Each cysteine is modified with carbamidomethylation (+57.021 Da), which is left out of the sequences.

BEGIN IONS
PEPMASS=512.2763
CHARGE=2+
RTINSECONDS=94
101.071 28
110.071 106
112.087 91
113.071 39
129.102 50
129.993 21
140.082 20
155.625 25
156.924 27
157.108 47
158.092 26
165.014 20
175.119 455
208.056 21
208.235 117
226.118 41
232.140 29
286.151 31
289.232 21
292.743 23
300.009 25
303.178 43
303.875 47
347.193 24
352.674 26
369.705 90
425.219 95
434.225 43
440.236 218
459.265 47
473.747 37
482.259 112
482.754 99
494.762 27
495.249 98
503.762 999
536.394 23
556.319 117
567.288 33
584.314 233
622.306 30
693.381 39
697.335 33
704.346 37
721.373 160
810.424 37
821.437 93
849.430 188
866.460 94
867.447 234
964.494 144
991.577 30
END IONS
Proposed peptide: RGLQEHQR [confident]
Modifications: none
Formula: C41H70N18O13
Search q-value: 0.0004
From protein: Mitochondrial inner membrane protein Mpv17 (MPV17, P39210)
Position in protein: 41-48
Precursor neutral mass: 1022.538 Da
Residues the ladder does not order: Q4-E5
Assigned peaks:
m/z 101.071: immonium Q
m/z 110.071: immonium H
m/z 112.087: immonium R-NH3
m/z 157.108: y(1)-H2O
m/z 158.092: y(1)-NH3
m/z 175.119: y(1)
m/z 286.151: y(2)-NH3
m/z 303.178: y(2)
m/z 352.674: b(6)-NH3^2
m/z 425.219: b(7)^2
m/z 434.225: y(7)^2
m/z 440.236: y(3)
m/z 503.762: precursor-NH3^2
m/z 556.319: a(5)
m/z 567.288: b(5)-NH3
m/z 584.314: b(5)
m/z 693.381: a(6)
m/z 697.335: y(5)
m/z 704.346: b(6)-NH3
m/z 721.373: b(6)
m/z 810.424: y(6)
m/z 821.437: a(7)
m/z 849.430: b(7)
m/z 867.447: y(7)

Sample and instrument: Species sampled: Homo sapiens. Deep label-free proteomics of cardiac biopsies taken during mitral valve surgery from patients with mitral valve regurgitation and dilated left atrium but no atrial fibrillation, comparing right atrium, left atrium and left ventricle. These runs cover only right atrial biopsies from three individuals, each pre-fractionated into 12 high-pH fractions. Conditions of this sample: material: right atrium biopsy; clinical group: mitral valve regurgitation; fraction: 1. Digested with trypsin. Setup: Q Exactive, HCD.